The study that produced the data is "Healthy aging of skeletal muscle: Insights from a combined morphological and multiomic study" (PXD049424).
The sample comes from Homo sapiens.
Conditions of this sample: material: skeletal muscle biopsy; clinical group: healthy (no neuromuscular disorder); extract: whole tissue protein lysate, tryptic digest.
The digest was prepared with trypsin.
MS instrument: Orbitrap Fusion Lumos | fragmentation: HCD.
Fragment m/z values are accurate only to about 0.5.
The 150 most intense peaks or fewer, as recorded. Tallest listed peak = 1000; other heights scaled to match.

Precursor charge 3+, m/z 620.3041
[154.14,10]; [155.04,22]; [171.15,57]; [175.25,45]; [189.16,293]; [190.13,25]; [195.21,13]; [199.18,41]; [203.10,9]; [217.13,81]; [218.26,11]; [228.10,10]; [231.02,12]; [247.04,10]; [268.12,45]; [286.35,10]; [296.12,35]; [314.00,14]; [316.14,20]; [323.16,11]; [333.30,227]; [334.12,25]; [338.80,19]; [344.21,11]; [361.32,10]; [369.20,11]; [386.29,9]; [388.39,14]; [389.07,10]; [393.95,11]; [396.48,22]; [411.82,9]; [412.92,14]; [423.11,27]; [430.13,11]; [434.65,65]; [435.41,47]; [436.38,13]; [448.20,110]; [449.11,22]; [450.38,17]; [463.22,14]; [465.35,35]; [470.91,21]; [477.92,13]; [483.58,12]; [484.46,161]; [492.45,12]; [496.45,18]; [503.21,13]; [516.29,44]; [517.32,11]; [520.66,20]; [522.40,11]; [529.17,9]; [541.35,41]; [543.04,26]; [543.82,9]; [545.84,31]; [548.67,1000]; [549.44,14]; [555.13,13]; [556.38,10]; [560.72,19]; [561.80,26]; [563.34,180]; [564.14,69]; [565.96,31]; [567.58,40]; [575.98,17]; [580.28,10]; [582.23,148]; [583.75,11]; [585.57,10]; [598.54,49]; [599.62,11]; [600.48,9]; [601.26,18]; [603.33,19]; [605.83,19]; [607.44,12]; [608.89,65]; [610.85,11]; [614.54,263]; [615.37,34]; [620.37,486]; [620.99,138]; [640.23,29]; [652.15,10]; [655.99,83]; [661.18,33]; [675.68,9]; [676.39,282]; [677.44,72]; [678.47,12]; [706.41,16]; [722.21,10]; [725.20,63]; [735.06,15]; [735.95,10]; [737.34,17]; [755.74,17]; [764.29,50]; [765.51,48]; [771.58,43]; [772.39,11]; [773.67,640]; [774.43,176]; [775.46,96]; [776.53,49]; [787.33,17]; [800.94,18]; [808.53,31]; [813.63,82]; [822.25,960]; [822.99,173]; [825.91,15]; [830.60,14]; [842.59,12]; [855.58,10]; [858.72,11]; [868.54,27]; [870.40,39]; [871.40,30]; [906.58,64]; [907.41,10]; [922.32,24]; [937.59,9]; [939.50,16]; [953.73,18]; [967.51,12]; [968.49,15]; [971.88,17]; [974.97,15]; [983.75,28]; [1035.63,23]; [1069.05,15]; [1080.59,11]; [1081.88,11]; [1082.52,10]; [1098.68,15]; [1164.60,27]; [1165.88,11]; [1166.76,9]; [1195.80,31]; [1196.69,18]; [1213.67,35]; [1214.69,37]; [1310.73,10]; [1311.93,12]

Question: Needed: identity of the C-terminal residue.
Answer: Arginine (R).

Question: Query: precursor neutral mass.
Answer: 1857.890 Da, i.e. (m/z − 1.00728) × 3.

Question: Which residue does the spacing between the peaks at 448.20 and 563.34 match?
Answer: Taking the difference yields 115.14, in agreement with aspartate (D), residue mass 115.03.

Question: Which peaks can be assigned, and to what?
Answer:
175.25	y1 +R
333.30	y3 +SA
448.20	y4 +D
563.34	y5 +D
676.39	y6 +L
775.46	y7 +V
906.58	y8 +M
1035.63	y9 +E
1164.60	y10 +E
773.67	y13++ +PKR
822.25	y14++ +P
548.67	y14+++
582.23	y15+++ +T
217.13	b2 +DT
199.18	b2-H2O
296.12	b3-H2O
189.16	a2
614.54	precursor-H2O+++
449.11	y4 13C
564.14	y5 13C
776.53	y7 13C
907.41	y8 13C

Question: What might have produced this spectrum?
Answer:
1. DTPPKREEMVLDDSAR (confidence 0.99)

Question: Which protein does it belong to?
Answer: Sarcoplasmic/endoplasmic reticulum calcium ATPase 1 (ATP2A1, O14983), residues 568 to 583.

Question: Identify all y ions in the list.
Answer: y1, y3, y4, y5, y6, y7, y8, y9, y10, y13, y14 and y15.